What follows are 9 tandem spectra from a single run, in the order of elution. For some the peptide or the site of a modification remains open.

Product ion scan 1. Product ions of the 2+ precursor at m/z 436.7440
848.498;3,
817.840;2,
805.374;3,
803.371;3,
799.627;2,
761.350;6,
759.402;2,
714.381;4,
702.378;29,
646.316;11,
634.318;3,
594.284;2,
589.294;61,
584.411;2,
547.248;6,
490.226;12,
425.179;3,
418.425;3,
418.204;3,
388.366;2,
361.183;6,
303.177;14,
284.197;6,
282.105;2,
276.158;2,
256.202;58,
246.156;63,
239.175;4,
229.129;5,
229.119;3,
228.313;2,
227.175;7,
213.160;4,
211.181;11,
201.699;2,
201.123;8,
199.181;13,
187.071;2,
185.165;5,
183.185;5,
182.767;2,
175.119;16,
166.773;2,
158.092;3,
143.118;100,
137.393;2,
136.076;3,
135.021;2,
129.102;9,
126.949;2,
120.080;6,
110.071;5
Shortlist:
  (+57.02)-LLVEDAR 75%
  something unlisted 25%
Measured neutral mass: 871.473 Da
Explained peaks: 143.118 -> a1, 246.156 -> y2, 589.294 -> y5, 256.202 -> a2, 702.378 -> y6, 175.119 -> y1, 490.226 -> y4, 201.123 -> int(VE-CO), 284.197 -> b2, 361.183 -> y3, 229.129 -> y2-NH3, 185.165 -> int(LV-CO), 213.160 -> int(LV), 158.092 -> y1-NH3, 229.119 -> int(VE), 187.071 -> int(DA)

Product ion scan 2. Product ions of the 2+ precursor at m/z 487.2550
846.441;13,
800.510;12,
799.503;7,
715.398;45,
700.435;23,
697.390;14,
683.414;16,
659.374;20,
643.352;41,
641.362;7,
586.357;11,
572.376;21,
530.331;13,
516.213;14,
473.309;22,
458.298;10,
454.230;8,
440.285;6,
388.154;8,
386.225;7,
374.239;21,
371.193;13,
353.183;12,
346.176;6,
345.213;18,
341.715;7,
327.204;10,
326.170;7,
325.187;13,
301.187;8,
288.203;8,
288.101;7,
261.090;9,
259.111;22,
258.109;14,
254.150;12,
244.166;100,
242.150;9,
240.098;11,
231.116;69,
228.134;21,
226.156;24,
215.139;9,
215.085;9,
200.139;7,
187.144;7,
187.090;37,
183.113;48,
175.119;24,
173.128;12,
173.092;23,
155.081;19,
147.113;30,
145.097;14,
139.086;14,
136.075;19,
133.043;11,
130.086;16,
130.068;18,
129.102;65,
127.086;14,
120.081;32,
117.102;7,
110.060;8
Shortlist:
  (+26.02)-TMEQLTPK 85%
  something unlisted 15%
Mass error: +0.4 ppm
Measured neutral mass: 972.495 Da
Order not fixed by the main ion series: none
Explained peaks: 244.166 -> y2, 231.116 -> a2, 129.102 -> y1-H2O, 715.398 -> y6, 147.113 -> y1, 226.156 -> y2-H2O, 259.111 -> b2, 345.213 -> y3, 130.086 -> y1-NH3, 516.213 -> b4, 697.390 -> y6-H2O, 846.441 -> y7, 371.193 -> int(EQL), 353.183 -> int(EQL-H2O), 586.357 -> y5, 458.298 -> y4, 327.204 -> y3-H2O, 388.154 -> b3, 440.285 -> y4-H2O

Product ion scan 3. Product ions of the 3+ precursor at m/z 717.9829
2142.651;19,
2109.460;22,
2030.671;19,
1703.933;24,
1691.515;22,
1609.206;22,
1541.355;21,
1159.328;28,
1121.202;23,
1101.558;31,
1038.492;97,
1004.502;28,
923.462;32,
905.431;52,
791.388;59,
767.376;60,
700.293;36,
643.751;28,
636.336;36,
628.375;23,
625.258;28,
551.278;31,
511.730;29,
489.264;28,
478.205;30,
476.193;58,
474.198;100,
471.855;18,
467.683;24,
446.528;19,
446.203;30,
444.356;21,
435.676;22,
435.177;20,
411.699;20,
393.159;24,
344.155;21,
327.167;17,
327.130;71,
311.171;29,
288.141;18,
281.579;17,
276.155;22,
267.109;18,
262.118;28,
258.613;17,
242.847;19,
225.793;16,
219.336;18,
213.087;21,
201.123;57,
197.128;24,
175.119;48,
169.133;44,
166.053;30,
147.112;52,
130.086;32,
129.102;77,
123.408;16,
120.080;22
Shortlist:
  DDKHEQDM(+15.99)VN(+0.98)GVMFNVEK 90%
Mass error: +0.9 ppm
Measured neutral mass: 2150.927 Da
Order not fixed by the main ion series: D1-E5, Q6-V9, N15-V16
Explained peaks: 1038.492 -> y9, 129.102 -> y1-H2O, 767.376 -> y6, 147.112 -> y1, 636.336 -> y5, 130.086 -> y1-NH3, 923.462 -> y8, 478.205 -> b4-H2O, 625.258 -> b5, 489.264 -> y4, 643.751 -> b11^2, 393.159 -> int(MFN), 276.155 -> y2, 120.080 -> imm(F)

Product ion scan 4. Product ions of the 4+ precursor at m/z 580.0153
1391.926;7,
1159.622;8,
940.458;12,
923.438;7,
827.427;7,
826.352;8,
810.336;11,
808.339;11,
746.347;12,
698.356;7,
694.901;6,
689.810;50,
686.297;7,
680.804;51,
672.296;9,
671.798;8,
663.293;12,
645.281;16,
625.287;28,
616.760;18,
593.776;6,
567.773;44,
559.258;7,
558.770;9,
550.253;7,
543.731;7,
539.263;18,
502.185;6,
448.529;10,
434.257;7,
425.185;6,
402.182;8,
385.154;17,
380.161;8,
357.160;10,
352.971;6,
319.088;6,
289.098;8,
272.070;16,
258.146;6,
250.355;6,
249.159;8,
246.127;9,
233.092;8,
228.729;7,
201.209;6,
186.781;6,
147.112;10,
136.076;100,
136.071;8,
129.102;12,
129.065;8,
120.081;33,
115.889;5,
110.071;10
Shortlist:
  QC(+57.02)IFNYLEN(+0.98)GHNQHREEK 99%
Mass error: -0.9 ppm
Measured neutral mass: 2316.032 Da
Order not fixed by the main ion series: Q1-C2, F4-N5, N12-Q13, H14-E17
Explained peaks: 136.076 -> imm(Y), 680.804 -> y11-H2O^2, 689.810 -> y11^2, 567.773 -> y9^2, 120.081 -> imm(F), 625.287 -> y10^2, 539.263 -> y8^2, 385.154 -> b3-NH3, 272.070 -> b2-NH3, 645.281 -> b5-H2O, 129.102 -> y1-H2O, 746.347 -> y12^2, 940.458 -> y7, 663.293 -> b5, 810.336 -> b13^2, 808.339 -> b6-H2O, 110.071 -> imm(H), 147.112 -> y1, 558.770 -> y9-H2O^2, 826.352 -> b6, 402.182 -> b3, 289.098 -> b2, 559.258 -> y9-NH3^2, 923.438 -> y7-NH3, 698.356 -> y5, 258.146 -> y2-H2O, 425.185 -> int(FNY)

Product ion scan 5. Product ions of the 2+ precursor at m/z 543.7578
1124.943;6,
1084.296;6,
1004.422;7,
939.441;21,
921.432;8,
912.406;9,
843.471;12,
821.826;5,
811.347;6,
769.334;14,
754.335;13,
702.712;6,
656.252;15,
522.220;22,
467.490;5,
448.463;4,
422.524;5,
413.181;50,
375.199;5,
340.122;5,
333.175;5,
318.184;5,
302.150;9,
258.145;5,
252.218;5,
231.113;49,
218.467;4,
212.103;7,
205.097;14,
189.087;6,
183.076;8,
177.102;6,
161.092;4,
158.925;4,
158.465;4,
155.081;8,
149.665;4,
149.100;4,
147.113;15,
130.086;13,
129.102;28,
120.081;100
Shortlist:
  FGLLGEDGEK + a sodium ion in place of a proton (+21.982 Da) (site open) 90%
Measured neutral mass: 1085.501 Da
Explained peaks: 120.081 -> imm(F), 129.102 -> y1-H2O, 939.441 -> y9, 656.252 -> y6, 147.113 -> y1, 769.334 -> y7, 205.097 -> b2, 130.086 -> y1-NH3, 754.335 -> b7, 921.432 -> y9-H2O, 177.102 -> a2, 811.347 -> b8, 333.175 -> y3, 318.184 -> b3, 258.145 -> y2-H2O

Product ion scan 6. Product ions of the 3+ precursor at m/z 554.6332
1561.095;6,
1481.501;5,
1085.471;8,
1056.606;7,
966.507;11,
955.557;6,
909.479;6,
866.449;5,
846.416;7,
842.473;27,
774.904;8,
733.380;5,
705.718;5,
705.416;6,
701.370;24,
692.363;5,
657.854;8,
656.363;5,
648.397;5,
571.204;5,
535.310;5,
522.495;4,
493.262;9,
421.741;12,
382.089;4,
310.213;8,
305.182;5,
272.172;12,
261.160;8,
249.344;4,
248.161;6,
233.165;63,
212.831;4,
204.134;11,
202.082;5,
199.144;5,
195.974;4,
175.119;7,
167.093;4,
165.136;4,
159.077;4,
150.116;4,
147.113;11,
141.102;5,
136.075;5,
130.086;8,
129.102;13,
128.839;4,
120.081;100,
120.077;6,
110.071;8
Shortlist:
  LFSGSNTLH(+57.02)LVSTTK 60%
  something unlisted 40%
Measured neutral mass: 1660.878 Da
Explained peaks: 120.081 -> imm(F), 233.165 -> a2, 842.473 -> y7, 701.370 -> y13^2, 129.102 -> y1-H2O, 421.741 -> y7^2, 147.113 -> y1, 657.854 -> y12^2, 261.160 -> b2, 110.071 -> imm(H), 774.904 -> y14^2, 130.086 -> y1-NH3, 1056.606 -> y9, 955.557 -> y8, 248.161 -> y2, 535.310 -> y5, 692.363 -> y13-H2O^2, 648.397 -> y6, 202.082 -> int(SN)

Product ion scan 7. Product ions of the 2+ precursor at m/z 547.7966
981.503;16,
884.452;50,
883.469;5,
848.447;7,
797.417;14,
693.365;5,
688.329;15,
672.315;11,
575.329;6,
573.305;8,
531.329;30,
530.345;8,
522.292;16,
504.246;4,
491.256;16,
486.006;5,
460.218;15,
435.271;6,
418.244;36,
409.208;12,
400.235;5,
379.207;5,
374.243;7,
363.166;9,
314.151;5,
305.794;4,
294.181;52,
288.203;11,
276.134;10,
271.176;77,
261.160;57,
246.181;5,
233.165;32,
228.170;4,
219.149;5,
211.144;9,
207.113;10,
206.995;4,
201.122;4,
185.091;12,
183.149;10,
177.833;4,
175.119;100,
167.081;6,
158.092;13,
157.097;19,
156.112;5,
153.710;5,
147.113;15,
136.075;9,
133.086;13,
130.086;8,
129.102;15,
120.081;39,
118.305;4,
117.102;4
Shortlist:
  IPSFQIN(+0.98)FK 99%
Mass error: -2.0 ppm
Measured neutral mass: 1093.579 Da
Order not fixed by the main ion series: F4-Q5
Explained peaks: 294.181 -> y2, 884.452 -> y7, 120.081 -> imm(F), 981.503 -> y8, 491.256 -> y8^2, 522.292 -> y4, 460.218 -> int(PSFQ), 147.113 -> y1, 129.102 -> y1-H2O, 688.329 -> int(PSFQIN(+0.98)), 797.417 -> y6, 409.208 -> y3, 183.149 -> a2, 211.144 -> b2, 363.166 -> int(SFQ), 130.086 -> y1-NH3, 573.305 -> b5, 504.246 -> int(FQIN(+0.98))

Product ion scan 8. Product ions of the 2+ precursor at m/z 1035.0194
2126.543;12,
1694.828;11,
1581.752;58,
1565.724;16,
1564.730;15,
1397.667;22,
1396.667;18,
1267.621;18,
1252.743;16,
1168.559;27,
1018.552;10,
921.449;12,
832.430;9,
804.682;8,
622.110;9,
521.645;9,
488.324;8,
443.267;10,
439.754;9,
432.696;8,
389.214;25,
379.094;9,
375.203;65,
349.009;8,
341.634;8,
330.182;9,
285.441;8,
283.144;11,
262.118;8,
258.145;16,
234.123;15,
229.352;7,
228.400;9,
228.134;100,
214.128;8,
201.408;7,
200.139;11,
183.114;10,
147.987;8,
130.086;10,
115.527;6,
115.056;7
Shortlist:
  INFLGQEVSLNVNTENQK with a sodium ion in place of a proton (+21.982 Da) (unlocalised) 40%
  something unlisted 60%
Measured neutral mass: 2068.024 Da
Explained peaks: 228.134 -> b2, 375.203 -> b3, 1581.752 -> y14, 1168.559 -> y10, 389.214 -> y3, 1397.667 -> y12 M+1, 1267.621 -> y11, 1396.667 -> y12, 258.145 -> y2-NH3, 1565.724 -> y14-NH3 M+1, 234.123 -> int(NF-CO), 1564.730 -> y14-NH3, 921.449 -> y16^2, 1694.828 -> y15, 200.139 -> a2, 130.086 -> y1-NH3, 262.118 -> int(NF)

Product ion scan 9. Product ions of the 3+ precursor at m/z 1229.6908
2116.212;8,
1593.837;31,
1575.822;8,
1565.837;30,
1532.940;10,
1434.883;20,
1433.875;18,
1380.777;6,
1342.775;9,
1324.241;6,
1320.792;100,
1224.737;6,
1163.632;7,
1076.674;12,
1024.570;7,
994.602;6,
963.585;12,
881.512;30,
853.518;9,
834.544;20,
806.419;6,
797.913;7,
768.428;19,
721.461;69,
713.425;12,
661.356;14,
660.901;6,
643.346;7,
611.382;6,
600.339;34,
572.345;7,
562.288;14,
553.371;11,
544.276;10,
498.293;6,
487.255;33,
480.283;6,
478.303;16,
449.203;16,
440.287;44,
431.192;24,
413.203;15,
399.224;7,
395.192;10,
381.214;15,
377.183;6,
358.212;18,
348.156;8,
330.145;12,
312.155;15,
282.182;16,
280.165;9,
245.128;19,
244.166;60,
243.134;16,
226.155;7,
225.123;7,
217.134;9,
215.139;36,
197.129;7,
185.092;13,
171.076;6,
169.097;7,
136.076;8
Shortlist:
  EISTPSITVLGSSISVPSYTLVLPFLELPALPVPK plus a sodium ion in place of a proton (+21.982 Da), site not determined 40%
  something unlisted 60%
Measured neutral mass: 3686.051 Da
Explained peaks: 1320.792 -> y12, 721.461 -> y7, 244.166 -> y2, 440.287 -> y4, 600.339 -> int(PFLEL), 487.255 -> int(PFLE), 1593.837 -> b16, 1565.837 -> a16, 834.544 -> y8, 1434.883 -> y13 M+1, 358.212 -> int(LPF), 1433.875 -> y13, 449.203 -> int(PSYT), 282.182 -> int(LPA), 478.303 -> int(PALPV), 661.356 -> int(PSYTLV), 562.288 -> int(PSYTL), 330.145 -> int(PSY-H2O), 963.585 -> y9, 1076.674 -> y10, 553.371 -> y5, 1532.940 -> y14, 136.076 -> imm(Y), 1575.822 -> b16-H2O, 348.156 -> int(PSY), 226.155 -> y2-H2O, 399.224 -> int(ISTP), 660.901 -> y12^2, 498.293 -> int(PSITV)

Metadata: Digestion protease: trypsin. Note that the instrument was Q Exactive.